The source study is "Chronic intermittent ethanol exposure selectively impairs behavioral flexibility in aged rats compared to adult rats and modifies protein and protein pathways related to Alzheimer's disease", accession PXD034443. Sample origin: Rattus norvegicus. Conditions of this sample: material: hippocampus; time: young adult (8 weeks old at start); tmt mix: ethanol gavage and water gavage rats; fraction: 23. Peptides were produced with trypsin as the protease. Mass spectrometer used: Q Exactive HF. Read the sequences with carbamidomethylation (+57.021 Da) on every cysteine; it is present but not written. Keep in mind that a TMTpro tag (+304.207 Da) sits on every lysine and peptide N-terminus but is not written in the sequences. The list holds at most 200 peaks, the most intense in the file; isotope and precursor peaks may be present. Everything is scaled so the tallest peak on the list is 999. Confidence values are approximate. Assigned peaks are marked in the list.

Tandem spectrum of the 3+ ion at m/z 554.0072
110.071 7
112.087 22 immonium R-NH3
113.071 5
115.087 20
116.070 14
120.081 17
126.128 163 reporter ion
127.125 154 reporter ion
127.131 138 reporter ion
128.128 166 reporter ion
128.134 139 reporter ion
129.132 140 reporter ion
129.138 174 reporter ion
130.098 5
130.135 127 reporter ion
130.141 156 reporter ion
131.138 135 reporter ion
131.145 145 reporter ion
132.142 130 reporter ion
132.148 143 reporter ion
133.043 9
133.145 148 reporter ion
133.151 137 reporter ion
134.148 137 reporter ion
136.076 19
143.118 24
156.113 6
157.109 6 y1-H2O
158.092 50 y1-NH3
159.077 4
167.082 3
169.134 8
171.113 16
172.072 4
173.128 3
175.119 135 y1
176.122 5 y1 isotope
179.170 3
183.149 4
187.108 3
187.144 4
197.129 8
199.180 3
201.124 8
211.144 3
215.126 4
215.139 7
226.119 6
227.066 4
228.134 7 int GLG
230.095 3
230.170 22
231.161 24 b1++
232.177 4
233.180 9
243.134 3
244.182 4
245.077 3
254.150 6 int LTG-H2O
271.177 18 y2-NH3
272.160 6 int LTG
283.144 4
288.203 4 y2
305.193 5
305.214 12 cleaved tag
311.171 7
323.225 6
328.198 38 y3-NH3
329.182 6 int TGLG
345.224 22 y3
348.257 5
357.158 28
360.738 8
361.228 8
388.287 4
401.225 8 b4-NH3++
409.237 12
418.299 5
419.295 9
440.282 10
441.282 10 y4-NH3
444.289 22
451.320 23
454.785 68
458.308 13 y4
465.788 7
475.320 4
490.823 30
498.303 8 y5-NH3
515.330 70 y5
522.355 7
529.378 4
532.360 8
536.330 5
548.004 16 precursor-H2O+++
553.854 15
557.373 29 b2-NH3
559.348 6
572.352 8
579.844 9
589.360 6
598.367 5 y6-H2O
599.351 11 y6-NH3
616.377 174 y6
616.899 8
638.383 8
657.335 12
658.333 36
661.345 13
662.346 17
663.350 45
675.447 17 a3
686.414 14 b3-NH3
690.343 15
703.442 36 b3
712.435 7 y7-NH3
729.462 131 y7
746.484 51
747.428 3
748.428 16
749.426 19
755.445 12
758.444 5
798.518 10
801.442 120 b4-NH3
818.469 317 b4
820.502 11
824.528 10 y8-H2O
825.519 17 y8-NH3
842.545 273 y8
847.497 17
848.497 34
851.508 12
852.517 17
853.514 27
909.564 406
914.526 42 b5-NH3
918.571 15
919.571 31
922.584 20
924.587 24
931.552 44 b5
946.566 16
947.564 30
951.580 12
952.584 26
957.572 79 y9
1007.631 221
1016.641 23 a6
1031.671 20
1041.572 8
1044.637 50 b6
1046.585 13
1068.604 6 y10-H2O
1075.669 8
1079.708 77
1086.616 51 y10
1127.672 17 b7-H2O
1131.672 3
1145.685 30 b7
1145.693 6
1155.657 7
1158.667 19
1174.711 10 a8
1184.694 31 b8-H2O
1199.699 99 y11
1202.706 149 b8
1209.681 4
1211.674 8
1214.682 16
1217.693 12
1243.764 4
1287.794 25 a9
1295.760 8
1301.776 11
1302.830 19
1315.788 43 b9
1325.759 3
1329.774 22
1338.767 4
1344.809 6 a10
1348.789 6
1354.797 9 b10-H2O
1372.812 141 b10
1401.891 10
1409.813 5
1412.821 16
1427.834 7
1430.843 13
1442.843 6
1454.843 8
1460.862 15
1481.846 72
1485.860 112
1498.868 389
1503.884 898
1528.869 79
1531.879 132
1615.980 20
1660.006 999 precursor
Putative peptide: RLEDILTGLGLR
Match confidence: 99%
Alternatives: none close
Mods: only the fixed ones | Precursor mass error: -0.4 ppm | Explained intensity: 60% | Cleavages seen: 11 of 11 | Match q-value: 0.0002 | Species: Rattus norvegicus | Observed mass: 1659.000 Da | Order not fixed by the main ion series: none